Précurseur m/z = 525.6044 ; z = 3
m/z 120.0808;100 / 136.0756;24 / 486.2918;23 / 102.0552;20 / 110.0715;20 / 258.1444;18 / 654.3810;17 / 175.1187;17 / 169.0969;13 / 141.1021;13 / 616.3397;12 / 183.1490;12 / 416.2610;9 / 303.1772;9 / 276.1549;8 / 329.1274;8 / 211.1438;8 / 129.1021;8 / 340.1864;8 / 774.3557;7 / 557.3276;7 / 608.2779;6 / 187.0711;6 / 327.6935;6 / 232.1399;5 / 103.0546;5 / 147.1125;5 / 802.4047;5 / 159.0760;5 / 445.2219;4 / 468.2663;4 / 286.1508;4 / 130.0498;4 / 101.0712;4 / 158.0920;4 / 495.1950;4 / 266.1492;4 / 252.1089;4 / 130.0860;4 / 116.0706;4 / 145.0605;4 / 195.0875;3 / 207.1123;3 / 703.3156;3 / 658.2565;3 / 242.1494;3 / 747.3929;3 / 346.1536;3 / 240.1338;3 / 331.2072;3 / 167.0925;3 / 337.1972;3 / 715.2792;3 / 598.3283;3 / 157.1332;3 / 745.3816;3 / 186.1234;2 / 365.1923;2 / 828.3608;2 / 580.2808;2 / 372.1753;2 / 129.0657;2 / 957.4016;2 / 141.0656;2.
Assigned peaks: 101.0712 (internal GA-CO) | 102.0552 (immonium E) | 120.0808 (immonium F) | 129.0657 (internal GA) | 129.1021 (y1-H2O) | 130.0860 (y1-NH3) | 141.1021 (internal PA-CO) | 145.0605 (internal SG) | 147.1125 (y1) | 169.0969 (internal PA) | 183.1490 (internal PI-CO) | 211.1438 (internal PI) | 258.1444 (y2-H2O) | 266.1492 (internal PAP) | 276.1549 (y2) | 327.6935 (y6²⁺) | 329.1274 (b2-NH3) | 340.1864 (internal PIE) | 346.1536 (b2) | 445.2219 (b3) | 486.2918 (y4) | 557.3276 (y5) | 654.3810 (y6) | 703.3156 (b6) | 774.3557 (b7)
Interpretation: (cam)-C(cam)KVNSGAFPAPIEK - likely; else C(cam)K(cam)VNSGAFPAPIEK - long shot
These differ only in where the modification sits.

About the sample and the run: Sample origin: Rattus norvegicus. For digestion, trypsin was used.